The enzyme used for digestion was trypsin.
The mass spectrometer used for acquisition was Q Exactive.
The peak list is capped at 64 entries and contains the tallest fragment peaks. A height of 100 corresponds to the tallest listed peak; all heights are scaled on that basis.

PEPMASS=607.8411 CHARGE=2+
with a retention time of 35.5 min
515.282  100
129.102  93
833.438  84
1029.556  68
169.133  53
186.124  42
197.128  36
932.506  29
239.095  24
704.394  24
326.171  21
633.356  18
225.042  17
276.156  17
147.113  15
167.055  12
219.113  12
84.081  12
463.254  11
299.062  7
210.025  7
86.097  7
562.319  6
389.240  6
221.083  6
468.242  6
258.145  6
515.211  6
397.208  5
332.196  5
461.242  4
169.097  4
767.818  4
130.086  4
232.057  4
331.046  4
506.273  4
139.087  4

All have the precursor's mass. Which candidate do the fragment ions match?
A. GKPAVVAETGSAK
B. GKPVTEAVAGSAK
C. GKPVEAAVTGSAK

Select C (GKPVEAAVTGSAK). Per candidate, the matched b and y ions number 6 for A, 6 for B and 10 for C.

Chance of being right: 99%
What each peak is: {"K-NH3 immonium": 84.081, "y1-H2O": 129.102, "y1-NH3": 130.086, "y1": 147.113, "b2-NH3": 169.097, "internal PV-CO": 169.133, "b2": 186.124, "internal PV": 197.128, "internal VTG": 258.145, "internal PVE": 326.171, "internal PVEA": 397.208, "y5": 463.254, "internal PVEAA": 468.242, "y11-H2O^2": 506.273, "y11^2": 515.282, "y6": 562.319, "y7": 633.356, "y8": 704.394, "y9": 833.438, "y10": 932.506, "y11": 1029.556}